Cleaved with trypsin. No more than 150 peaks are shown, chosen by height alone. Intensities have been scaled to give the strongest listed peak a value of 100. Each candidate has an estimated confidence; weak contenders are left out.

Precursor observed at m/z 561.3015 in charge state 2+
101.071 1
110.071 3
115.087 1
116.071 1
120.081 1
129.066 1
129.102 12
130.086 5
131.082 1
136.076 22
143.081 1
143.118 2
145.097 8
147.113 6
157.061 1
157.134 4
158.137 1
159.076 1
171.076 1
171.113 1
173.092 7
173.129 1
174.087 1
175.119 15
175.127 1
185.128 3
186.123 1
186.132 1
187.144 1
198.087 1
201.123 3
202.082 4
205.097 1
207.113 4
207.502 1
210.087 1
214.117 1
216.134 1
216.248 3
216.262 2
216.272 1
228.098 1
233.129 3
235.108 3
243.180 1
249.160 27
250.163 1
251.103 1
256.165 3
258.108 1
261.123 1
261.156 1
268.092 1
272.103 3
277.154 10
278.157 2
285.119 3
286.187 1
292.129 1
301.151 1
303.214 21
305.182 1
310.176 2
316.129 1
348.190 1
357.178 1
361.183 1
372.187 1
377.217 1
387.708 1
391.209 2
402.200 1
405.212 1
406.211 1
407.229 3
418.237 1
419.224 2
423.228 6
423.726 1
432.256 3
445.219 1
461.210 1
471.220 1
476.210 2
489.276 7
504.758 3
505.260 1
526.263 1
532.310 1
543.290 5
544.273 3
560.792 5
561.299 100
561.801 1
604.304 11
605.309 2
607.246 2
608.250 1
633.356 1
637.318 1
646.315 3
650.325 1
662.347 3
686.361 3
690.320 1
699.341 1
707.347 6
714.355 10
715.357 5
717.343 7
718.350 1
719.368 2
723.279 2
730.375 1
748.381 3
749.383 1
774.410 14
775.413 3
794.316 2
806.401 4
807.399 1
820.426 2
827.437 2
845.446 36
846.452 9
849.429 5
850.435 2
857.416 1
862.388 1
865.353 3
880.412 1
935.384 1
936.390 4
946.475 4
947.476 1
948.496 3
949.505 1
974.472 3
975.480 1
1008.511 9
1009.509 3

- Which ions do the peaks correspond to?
  int(AG-CO) 101.071
int(AG) 129.066
y1-H2O 129.102
y1-NH3 130.086
imm Y 136.076
int(GI-CO) 143.118
y1 147.113
int(GI) 171.113
int(YA-CO) 207.113
int(YA) 235.108
a2 249.160
a2 13C 250.163
b2 277.154
b2 13C 278.157
y2-NH3 286.187
int(YAG) 292.129
y2 303.214
b3 348.190
int(AGID) 357.178
a4 377.217
y7²⁺ 387.708
b4 405.212
y3 418.237
y8²⁺ 423.228
y8²⁺ 13C 423.726
y4 489.276
y9²⁺ 504.758
y9²⁺ 13C 505.260
precursor²⁺ 561.299
precursor²⁺ 13C 561.801
y5 604.304
y5 13C 605.309
y7 774.410
y7 13C 775.413
y8-H2O 827.437
y8 845.446
y8 13C 846.452
y9 1008.511
y9 13C 1009.509

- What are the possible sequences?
  1) IYAGIDADRK: secure, 99%